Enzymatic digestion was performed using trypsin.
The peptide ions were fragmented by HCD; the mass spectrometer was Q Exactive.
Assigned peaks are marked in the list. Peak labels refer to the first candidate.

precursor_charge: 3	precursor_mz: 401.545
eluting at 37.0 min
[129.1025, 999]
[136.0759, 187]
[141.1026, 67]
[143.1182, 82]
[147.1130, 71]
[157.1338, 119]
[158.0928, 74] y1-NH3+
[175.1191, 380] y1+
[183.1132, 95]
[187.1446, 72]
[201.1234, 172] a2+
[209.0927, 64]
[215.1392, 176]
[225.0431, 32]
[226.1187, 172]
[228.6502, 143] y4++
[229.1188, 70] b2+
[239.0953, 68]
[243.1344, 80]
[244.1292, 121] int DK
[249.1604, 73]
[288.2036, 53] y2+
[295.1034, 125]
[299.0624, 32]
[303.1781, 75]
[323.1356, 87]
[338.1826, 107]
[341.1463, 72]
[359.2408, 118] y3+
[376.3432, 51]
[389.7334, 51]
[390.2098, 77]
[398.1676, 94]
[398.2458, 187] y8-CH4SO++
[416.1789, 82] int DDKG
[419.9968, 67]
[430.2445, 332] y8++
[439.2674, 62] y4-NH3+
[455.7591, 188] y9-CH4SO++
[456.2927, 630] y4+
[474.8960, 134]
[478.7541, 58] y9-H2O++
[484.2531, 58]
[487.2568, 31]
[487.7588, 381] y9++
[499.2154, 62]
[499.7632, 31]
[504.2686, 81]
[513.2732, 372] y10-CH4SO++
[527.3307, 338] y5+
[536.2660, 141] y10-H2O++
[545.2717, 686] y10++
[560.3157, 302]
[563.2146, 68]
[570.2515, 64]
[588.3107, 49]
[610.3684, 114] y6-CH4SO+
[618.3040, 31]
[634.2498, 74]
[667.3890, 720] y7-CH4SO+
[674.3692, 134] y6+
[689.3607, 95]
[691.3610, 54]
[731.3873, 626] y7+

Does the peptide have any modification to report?
Yes, oxidation on M6.

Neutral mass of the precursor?
Take the m/z, subtract 1.00728, multiply what remains by 3, and you get 1201.613 Da.

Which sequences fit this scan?
IDDKGM(ox)APALR - near certain

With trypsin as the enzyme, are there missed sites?
It contains 1, located after K4.